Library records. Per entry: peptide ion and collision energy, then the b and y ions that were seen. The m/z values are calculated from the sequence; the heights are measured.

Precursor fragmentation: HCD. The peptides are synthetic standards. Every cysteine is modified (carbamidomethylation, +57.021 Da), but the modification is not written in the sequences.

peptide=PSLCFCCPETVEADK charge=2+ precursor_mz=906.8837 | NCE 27
(147.11) 17 = y1
(185.09) 23 = b2
(262.14) 20 = y2
(298.18) 24 = b3
(333.18) 33 = y3
(458.21) 33 = b4
(462.22) 44 = y4
(561.29) 15 = y5
(605.28) 17 = b5
(662.34) 15 = y6
(758.30) 23 = y12^2+
(765.31) 15 = b6
(814.84) 31 = y13^2+
(858.36) 10 = y14^2+
(888.43) 100 = y8
(925.34) 27 = b7
(1048.46) 62 = y9
(1151.43) 8 = b9
(1208.49) 84 = y10
(1252.48) 5 = b10
(1351.55) 8 = b11
(1355.56) 81 = y11
(1515.59) 55 = y12
(1551.63) 7 = b13
(1628.68) 8 = y13
(1666.65) 10 = b14
(1715.71) 9 = y14

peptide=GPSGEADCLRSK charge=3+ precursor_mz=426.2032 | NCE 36
(147.11) 9 = y1
(155.08) 55 = b2
(234.14) 15 = y2
(242.11) 10 = b3
(299.14) 3 = b4
(332.18) 31 = y5^2+
(389.70) 20 = y6^2+
(390.25) 39 = y3
(425.22) 32 = y7^2+
(489.74) 10 = y8^2+
(503.33) 42 = y4
(518.25) 20 = y9^2+
(561.76) 19 = y10^2+
(663.36) 99 = y5
(778.39) 96 = y6
(849.42) 100 = y7
(978.47) 13 = y8
(1035.49) 7 = y9
(1122.52) 2 = y10

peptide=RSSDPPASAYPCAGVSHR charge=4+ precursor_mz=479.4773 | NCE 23
(175.12) 2 = y1
(249.64) 2 = y4^2+
(272.13) 14 = b5^2+
(278.15) 1 = y5^2+
(312.18) 2 = y2
(313.67) 1 = y6^2+
(320.66) 26 = b6^2+
(349.50) 1 = y9^3+
(356.17) 7 = b7^2+
(393.69) 1 = y7^2+
(399.21) 10 = y3
(399.69) 8 = b8^2+
(402.19) 4 = y11^3+
(435.21) 4 = b9^2+
(442.21) 100 = y8^2+
(446.20) 100 = b4
(458.22) 14 = y13^3+
(490.57) 19 = y14^3+
(498.28) 4 = y4
(516.74) 2 = b10^2+
(523.75) 38 = y9^2+
(543.25) 79 = b5
(555.30) 16 = y5
(559.26) 11 = y10^2+
(602.78) 46 = y11^2+
(626.34) 12 = y6
(638.30) 44 = y12^2+
(686.82) 38 = y13^2+
(711.34) 13 = b7
(786.37) 6 = y7
(798.37) 2 = b8
(869.41) 11 = b9
(883.42) 41 = y8
(1032.47) 1 = b10

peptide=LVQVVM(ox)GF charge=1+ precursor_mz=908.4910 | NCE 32
(166.09) 15 = y1
(213.16) 15 = b2
(341.22) 100 = b3
(370.14) 24 = y3
(440.29) 47 = b4
(469.21) 11 = y4
(539.36) 10 = b5
(686.39) 3 = b6